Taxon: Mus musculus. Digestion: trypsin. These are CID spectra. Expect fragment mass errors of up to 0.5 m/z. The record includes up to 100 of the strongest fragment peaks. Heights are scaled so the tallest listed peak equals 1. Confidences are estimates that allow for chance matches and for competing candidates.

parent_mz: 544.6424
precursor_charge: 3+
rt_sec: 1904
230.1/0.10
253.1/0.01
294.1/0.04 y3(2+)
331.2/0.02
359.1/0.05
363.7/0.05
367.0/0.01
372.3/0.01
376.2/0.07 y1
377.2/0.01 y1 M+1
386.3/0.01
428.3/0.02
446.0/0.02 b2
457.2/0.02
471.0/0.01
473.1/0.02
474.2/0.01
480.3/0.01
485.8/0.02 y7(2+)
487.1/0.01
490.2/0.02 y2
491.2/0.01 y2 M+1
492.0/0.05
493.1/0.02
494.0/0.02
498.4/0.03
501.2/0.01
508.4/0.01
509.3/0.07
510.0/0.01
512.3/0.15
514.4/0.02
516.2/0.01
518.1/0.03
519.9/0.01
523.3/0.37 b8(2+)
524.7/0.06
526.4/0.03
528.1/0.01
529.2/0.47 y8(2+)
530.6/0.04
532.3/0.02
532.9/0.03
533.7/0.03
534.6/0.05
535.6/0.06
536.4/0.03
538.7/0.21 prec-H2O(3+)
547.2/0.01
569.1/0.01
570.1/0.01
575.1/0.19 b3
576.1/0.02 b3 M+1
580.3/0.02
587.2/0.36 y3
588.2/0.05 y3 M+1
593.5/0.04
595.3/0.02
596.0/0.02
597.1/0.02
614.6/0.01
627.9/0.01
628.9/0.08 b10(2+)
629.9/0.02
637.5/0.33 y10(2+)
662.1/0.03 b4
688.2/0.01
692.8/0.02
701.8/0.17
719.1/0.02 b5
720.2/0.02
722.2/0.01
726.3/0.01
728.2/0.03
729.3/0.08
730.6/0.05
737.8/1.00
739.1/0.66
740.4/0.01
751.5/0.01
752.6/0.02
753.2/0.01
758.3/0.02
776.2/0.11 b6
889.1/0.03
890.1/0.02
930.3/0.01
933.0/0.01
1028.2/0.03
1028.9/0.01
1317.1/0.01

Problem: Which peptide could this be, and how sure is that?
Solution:
#1 [+229.1629]-ESESGGLRPNK[+229.1629] [99%]